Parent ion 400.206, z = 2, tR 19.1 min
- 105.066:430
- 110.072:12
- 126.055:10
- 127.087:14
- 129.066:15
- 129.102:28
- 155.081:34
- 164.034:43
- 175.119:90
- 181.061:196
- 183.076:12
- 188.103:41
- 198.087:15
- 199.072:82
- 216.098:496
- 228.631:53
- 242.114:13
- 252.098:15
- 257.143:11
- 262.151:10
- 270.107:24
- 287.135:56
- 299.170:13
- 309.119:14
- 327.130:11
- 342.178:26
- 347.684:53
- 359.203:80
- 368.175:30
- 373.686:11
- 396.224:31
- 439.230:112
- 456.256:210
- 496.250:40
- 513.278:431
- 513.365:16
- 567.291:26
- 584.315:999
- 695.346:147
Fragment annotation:
y1 +R 175.119
y2 +S 262.151
y3 +P 359.203
y4 +P 456.256
y4^2+ 228.631
y5 +G 513.278
y5^2+ 257.143
y6 +A 584.315
b2 +SQ 216.098
b3 +A 287.135
y3-NH3 342.178
y4-NH3 439.230
y5-NH3 496.250
y6-NH3 567.291
y7-NH3 695.346
y7-H2O^2+ 347.684
b2-H2O 198.087
b2-NH3 199.072
b3-NH3 270.107
b4-NH3 327.130
a2 188.103
internal-GP-CO 127.087
internal-AG 129.066
internal-GP 155.081
Candidate: SQAGPPSR
Assignment confidence: near certain, 99%
Runners-up: none
Calculated mass: 798.3984 Da
Matched intensity: 78%
Bond coverage: 6 of 7
Protein: Hydroxyproline dehydrogenase (PRODH2, Q9UF12)
Location: 10-17
Protein's organism: Homo sapiens
Specificity: one end was not made by the enzyme
Order not fixed by the main ion series: S1-Q2

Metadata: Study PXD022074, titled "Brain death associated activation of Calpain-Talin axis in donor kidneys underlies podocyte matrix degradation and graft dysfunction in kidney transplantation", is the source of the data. Species sampled: Homo sapiens. The sample: run type: fraction series; material: kidney cortex biopsy, pooled; fraction: gel slice 14. The digestion used trypsin. Instrument = Q Exactive HF.